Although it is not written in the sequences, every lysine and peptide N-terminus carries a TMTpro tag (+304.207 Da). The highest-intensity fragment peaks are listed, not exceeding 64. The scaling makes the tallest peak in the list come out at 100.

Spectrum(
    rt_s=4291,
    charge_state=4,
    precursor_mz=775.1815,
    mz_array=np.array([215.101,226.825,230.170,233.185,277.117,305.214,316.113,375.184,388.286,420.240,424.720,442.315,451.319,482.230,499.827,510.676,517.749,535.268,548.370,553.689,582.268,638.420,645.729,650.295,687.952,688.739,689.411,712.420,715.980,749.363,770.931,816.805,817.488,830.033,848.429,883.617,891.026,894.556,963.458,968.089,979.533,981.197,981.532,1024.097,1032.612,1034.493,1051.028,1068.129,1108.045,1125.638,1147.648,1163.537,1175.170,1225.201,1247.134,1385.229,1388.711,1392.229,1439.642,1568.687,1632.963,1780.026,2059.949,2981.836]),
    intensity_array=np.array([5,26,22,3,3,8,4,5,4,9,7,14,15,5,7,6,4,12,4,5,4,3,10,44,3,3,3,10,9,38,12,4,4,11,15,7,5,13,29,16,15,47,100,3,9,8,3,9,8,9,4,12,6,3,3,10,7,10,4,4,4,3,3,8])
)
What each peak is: [(451.319, "y1 +K"), (883.617, "y2 +K"), (442.315, "y2^2"), (499.827, "y3^2 +D"), (715.980, "y4^2 +K"), (510.676, "y5^3 +V"), (830.033, "y6^2 +E"), (553.689, "y6^3"), (894.556, "y7^2 +E"), (968.089, "y8^2 +F"), (645.729, "y8^3"), (1032.612, "y9^2 +E"), (688.739, "y9^3"), (1068.129, "y10^2 +A"), (712.420, "y10^3"), (1125.638, "y11^2 +D"), (1175.170, "y12^2 +V"), (816.805, "y13^3 +V"), (420.240, "b1 +D"), (535.268, "b2 +D"), (650.295, "b3 +D"), (749.363, "b4 +V"), (848.429, "b5 +V"), (963.458, "b6 +D"), (1034.493, "b7 +A"), (1163.537, "b8 +E"), (1439.642, "b10 +FE"), (1568.687, "b11 +E"), (1108.045, "b14^2 +VKD"), (1024.097, "y9-17^2"), (770.931, "precursor-17^4"), (215.101, "int. DV"), (277.117, "int. EF"), (316.113, "int. DAE"), (305.214, "intact tag")]
Best candidate: DDDVVDAEFEEVKDKK
Posterior probability: 0.99
Mods: only the fixed ones | Bond coverage: 15 of 15 | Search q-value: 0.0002 | Residues whose order the peaks leave open: none

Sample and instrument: Protein digestion was performed with trypsin. The mass spectrometer used for acquisition was Orbitrap Fusion Lumos.